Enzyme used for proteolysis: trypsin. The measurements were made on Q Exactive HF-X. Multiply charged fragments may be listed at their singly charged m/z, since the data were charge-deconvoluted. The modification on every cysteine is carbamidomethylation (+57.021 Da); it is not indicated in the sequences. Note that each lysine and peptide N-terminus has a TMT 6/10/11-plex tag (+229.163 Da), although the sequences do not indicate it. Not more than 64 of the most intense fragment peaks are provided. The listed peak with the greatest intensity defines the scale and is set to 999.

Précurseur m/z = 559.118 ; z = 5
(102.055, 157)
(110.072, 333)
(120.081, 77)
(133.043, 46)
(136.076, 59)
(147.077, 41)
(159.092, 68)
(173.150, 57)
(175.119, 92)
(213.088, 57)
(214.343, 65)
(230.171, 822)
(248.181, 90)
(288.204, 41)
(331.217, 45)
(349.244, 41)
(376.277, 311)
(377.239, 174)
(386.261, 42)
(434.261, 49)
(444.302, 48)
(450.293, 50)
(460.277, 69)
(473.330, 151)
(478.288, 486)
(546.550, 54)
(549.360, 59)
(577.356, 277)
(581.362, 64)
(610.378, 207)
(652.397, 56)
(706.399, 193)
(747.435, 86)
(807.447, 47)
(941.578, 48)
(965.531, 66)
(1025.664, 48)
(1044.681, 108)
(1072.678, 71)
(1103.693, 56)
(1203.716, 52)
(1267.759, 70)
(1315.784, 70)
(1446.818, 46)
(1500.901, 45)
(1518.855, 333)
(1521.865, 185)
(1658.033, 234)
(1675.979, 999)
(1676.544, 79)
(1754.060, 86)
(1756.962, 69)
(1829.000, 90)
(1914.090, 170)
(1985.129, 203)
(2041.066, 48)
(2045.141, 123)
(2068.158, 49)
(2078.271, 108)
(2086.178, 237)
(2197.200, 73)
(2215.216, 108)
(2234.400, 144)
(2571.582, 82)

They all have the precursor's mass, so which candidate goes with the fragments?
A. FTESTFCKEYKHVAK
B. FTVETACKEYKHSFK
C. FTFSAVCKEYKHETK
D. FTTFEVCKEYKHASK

Answer: B

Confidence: almost certain, 99%
Marked peaks: 102.055 = E immonium, 110.072 = H immonium, 120.081 = F immonium, 133.043 = C(cam) immonium, 136.076 = Y immonium, 230.171 = intact tag, 349.244 = a1, 376.277 = y1, 377.239 = b1, 450.293 = a2, 460.277 = b2-H2O, 478.288 = b2, 549.360 = a3, 577.356 = b3, 610.378 = y3, 706.399 = b4, 747.435 = y4, 807.447 = b5, 1267.759 = y6, 1754.060 = y8, 1914.090 = y9, 1985.129 = y10, 2045.141 = b11, 2068.158 = y11-H2O, 2086.178 = y11, 2197.200 = y12-H2O, 2215.216 = y12